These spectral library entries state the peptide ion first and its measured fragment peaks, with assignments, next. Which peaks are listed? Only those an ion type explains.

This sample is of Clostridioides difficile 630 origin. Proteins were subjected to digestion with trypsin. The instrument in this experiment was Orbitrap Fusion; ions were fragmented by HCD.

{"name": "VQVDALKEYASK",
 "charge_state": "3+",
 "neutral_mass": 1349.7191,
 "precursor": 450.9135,
 "mz": [147.112, 200.140, 211.107, 216.134, 228.135, 234.145, 286.139, 305.181, 419.736, 455.254, 468.246, 512.767, 562.301, 579.278, 597.284, 617.331, 617.823, 725.382, 838.468, 909.496, 1024.531],
 "abundance": [492, 577, 488, 249, 510, 656, 456, 368, 182, 338, 375, 434, 312, 214, 599, 362, 444, 999, 241, 216, 459],
 "ann": ["y1", "a2", "b2-NH3", "y2-H2O", "b2", "y2", "int(VDA)", "y3", "y7++", "y8++", "y4", "y9++", "y10++", "y5-H2O", "y5", "y11-H2O++", "y11-NH3++", "y6", "y7", "y8", "y9"]}
Certainty: 99%

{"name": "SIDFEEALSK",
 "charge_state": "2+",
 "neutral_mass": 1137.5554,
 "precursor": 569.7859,
 "mz": [173.128, 201.123, 234.144, 235.107, 263.102, 277.120, 316.151, 330.127, 347.232, 392.146, 418.266, 521.188, 547.309, 676.354, 938.447],
 "abundance": [999, 144, 145, 66, 46, 47, 62, 62, 76, 49, 72, 68, 69, 85, 208],
 "ann": ["a2", "b2", "y2", "int(DF-CO)", "int(DF)", "int(FE)", "b3", "int(EEA)", "y3", "int(DFE)", "y4", "int(DFEE)", "y5", "y6", "y8"]}
Certainty: 99%